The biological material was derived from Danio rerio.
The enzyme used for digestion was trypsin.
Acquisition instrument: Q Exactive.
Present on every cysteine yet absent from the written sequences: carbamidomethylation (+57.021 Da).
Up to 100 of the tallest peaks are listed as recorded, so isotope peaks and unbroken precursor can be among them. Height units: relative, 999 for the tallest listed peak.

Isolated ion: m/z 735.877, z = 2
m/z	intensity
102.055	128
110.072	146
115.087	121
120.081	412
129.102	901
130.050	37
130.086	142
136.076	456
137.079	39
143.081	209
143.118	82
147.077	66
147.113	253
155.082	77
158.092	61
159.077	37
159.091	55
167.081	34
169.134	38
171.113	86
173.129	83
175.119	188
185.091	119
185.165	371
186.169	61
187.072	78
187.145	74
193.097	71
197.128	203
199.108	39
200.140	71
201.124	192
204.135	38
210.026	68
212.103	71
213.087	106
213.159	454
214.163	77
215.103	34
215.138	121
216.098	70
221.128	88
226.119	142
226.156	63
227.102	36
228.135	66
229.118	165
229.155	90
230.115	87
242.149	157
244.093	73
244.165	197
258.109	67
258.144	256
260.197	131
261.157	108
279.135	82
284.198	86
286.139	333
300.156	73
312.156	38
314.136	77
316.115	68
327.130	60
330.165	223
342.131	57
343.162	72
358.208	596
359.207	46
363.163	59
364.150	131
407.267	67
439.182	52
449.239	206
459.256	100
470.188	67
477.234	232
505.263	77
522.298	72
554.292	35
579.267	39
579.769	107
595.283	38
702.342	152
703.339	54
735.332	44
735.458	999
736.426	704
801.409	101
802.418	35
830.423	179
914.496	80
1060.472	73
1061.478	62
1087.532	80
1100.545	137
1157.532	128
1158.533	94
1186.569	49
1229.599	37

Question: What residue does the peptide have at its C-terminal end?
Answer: It is lysine (K).

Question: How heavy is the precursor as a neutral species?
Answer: The neutral mass is 1469.739 Da, from (m/z − 1.00728) × 2.

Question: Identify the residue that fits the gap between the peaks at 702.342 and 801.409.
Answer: Gap 99.067: valine (V), residue mass 99.068.

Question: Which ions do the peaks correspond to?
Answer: 102.055 -> imm. E, 115.087 -> a2, 129.102 -> y1-H2O, 130.086 -> y1-NH3, 143.081 -> b2, 147.113 -> y1, 204.135 -> y2, 212.103 -> int(PGG), 242.149 -> b3, 261.157 -> y3, 286.139 -> int(VEG), 300.156 -> int(AVE), 316.115 -> int(EGE), 343.162 -> y7-NH3^2, 358.208 -> y4, 449.239 -> y9-NH3^2, 459.256 -> y5, 702.342 -> y7, 703.339 -> y7 isotope, 801.409 -> y8, 802.418 -> y8 isotope, 914.496 -> y9, 1229.599 -> y12

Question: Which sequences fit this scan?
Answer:
  AAVEGELVNETPGGK | 0.99